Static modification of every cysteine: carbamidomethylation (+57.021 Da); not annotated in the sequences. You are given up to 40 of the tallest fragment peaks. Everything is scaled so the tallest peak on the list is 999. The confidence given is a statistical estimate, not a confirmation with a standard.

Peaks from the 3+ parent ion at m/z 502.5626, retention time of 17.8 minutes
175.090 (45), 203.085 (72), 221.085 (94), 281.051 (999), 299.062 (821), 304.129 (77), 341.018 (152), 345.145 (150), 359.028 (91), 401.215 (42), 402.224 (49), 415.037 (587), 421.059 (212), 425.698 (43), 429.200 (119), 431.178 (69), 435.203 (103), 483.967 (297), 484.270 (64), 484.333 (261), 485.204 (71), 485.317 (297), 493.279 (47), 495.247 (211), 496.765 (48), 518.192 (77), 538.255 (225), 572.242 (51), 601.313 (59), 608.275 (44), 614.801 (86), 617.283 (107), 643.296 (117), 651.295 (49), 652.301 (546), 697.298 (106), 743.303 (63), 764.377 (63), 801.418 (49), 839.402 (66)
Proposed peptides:
1. AMPMPQAQSTDSNK 0.55
2. something else 0.45
Fragment matches: 175.090 = a2; 203.085 = b2; 425.698 = y8(2+); 431.178 = b4; 435.203 = y12(3+); 538.255 = y10(2+); 643.296 = y12-H2O(2+); 651.295 = y6; 652.301 = y12(2+)

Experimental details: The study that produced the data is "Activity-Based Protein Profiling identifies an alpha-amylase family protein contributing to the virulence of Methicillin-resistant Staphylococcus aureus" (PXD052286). Taxonomy: Staphylococcus aureus. Recorded for this sample: strain: USA300 JE2; material: cells; medium: tryptic soy agar with 100 mM MgCl2; time: 24 h growth; extract: streptavidin enrichment of probe-labelled proteins. The protease used was trypsin. Instrument: LTQ Orbitrap, CID.